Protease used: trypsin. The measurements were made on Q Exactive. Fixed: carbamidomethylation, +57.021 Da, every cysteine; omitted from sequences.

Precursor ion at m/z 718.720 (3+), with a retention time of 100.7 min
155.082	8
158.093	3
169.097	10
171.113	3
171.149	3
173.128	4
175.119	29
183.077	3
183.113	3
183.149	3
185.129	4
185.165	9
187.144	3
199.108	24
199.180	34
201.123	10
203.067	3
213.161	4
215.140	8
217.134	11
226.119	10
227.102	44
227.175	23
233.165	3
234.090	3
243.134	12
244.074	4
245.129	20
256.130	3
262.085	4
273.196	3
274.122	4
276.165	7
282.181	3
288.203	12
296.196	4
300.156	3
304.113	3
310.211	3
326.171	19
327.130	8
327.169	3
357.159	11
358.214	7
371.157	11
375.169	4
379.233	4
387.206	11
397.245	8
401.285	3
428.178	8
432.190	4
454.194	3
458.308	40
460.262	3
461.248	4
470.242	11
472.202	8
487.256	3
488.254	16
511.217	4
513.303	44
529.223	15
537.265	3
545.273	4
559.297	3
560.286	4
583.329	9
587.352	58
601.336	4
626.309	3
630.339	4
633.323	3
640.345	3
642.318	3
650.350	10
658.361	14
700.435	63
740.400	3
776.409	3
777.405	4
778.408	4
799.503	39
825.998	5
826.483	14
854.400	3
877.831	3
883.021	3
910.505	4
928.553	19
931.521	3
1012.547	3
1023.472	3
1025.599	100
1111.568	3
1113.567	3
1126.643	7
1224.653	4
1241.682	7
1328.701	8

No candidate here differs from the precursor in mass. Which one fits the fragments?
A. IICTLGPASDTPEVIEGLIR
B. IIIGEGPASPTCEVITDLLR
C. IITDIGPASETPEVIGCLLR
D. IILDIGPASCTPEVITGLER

A fits best.

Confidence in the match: firm, 99%
Assigned peaks: y9 1025.599; y6 700.435; y5 587.352; int(PE) 227.102; y9(2+) 513.303; y4 458.308; y7 799.503; a2 199.180; y1 175.119; int(TP) 199.108; b2 227.175; y8 928.553; int(PEV) 326.171; b4 488.254; b6 658.361; y2 288.203; int(IE) 243.134; int(ICT-H2O) 357.159; int(PASD) 371.157; b3 387.206; b4-H2O 470.242; int(GPA) 226.119; int(PA) 169.097; int(VI-CO) 185.165; b5-H2O 583.329; int(TL) 215.140; int(GP) 155.082; y12 1328.701; int(PASDT) 472.202; y10 1126.643; y11 1241.682; int(ICT) 375.169; int(CT-H2O) 244.074; y15(2+) 777.405; y11-NH3 1224.653; int(VI) 213.161; int(IC) 274.122; int(CTLG) 432.190; b5 601.336; int(CT) 262.085; a4 460.262; int(SD) 203.067; b6-H2O 640.345; int(CT-CO) 234.090; y3 401.285; int(IEG) 300.156; int(LG) 171.113; y1-NH3 158.093; int(TL-CO) 187.144; int(PAS) 256.130; int(SDT) 304.113